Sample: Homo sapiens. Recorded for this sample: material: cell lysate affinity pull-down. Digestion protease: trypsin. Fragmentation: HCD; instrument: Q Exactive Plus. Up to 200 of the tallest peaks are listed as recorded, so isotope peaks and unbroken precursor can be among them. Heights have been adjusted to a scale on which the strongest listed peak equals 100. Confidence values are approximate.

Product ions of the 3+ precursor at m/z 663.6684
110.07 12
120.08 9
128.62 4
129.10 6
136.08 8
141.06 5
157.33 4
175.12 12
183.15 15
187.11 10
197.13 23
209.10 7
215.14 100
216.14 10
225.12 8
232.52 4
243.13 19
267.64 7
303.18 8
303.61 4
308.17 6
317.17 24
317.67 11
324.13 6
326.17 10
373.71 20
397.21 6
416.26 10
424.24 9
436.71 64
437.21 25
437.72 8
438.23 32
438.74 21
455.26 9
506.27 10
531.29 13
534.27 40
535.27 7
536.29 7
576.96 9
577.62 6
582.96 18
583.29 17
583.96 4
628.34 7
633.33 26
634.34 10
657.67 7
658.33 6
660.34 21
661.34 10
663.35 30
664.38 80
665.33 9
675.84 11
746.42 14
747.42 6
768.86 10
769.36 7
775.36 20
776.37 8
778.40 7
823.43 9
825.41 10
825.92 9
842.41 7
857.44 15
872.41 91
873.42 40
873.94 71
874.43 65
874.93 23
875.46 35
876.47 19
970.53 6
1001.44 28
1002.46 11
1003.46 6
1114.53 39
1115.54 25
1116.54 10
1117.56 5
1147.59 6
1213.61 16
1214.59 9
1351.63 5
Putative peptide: ELPLDAHVLEPDEDLQR
Certainty: 0.99
Share of listed intensity explained: 69%; Protein match: Splicing factor Cactin (CACTIN, Q8WUQ7); Location: 568-584; Organism: Homo sapiens; Peptide ends: one end was not made by the enzyme; Residues the ladder does not order: E1-L2, D5-A6
Fragment ions: y1+ (175.12) | y2+ (303.18) | y3+ (416.26) | y4+ (531.29) | y5+ (660.34) | y6+ (775.36) | y7+ (872.41) | y7++ (436.71) | y8+ (1001.44) | y9+ (1114.53) | y10+ (1213.61) | y11++ (675.84) | y13++ (768.86) | y14++ (825.41) | y15++ (873.94) | y15+++ (582.96) | b2+ (243.13) | b8+ (875.46) | b8++ (438.23) | b2-H2O+ (225.12) | b9-H2O+ (970.53) | a2+ (215.14) | prec-H2O+++ (657.67) | int AH (209.10) | int AHV (308.17) | int DAH (324.13) | int PLD (326.17) | int PLDA (397.21) | int PLDAH (534.27) | int PLDAHV (633.33) | H immonium (110.07) | a2+ isotope (216.14) | y7++ isotope (437.21) | b8++ isotope (438.74) | int PLDAH isotope (535.27) | y15+++ isotope (583.29) | int PLDAHV isotope (634.34) | y5+ isotope (661.34) | y13++ isotope (769.36) | y14++ isotope (825.92) | y7+ isotope (873.42) | y15++ isotope (874.43) | y15++ 2nd isotope (874.93) | y9+ isotope (1115.54) | y9+ 2nd isotope (1116.54)